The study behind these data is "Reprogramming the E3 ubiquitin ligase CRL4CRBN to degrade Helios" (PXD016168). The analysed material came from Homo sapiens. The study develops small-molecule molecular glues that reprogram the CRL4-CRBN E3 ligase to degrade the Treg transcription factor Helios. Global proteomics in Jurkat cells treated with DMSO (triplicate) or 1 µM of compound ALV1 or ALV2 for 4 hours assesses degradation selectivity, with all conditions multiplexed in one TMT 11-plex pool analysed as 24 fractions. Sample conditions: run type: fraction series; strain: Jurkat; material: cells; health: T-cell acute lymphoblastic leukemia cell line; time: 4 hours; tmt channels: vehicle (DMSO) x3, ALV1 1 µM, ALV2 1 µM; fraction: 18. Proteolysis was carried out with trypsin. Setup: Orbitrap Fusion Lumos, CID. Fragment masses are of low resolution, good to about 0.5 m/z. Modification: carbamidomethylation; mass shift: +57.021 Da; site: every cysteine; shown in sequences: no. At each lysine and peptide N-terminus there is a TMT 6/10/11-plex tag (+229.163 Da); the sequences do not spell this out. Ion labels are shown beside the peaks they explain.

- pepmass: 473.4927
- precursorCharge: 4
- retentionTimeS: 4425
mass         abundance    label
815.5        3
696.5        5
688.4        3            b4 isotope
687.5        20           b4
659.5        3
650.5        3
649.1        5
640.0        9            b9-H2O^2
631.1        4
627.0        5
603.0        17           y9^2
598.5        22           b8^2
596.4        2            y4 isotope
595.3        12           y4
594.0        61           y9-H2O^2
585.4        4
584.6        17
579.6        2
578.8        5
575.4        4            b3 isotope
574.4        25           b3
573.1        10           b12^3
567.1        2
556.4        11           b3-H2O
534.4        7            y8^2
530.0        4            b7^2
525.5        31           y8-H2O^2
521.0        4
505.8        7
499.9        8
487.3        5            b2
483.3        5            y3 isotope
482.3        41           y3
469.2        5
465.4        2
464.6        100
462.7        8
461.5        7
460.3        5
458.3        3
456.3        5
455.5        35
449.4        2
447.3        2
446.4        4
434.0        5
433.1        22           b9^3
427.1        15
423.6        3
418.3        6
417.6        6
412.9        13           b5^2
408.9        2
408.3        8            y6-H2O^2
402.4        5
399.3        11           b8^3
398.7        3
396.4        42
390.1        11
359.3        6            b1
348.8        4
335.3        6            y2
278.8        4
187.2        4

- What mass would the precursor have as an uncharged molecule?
  That works out to 1889.942 Da: (m/z − 1.00728) × 4.

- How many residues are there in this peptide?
  A total of 13 residues.

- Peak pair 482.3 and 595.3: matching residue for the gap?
  The gap amounts to 113.0; the matching residue is leucine or isoleucine (L/I) at residue mass 113.1.

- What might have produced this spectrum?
  EQSLHSFHTLFCR [0.99]

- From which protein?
  Histone-lysine N-methyltransferase EZH1 (EZH1, Q92800), residues 288 to 300 (not unique: other genes encoding it, 1).

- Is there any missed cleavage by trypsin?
  None.

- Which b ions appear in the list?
  b1, b2, b3, b4, b5, b7, b8, b9 and b12.

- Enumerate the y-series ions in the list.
  y2, y3, y4, y8 and y9.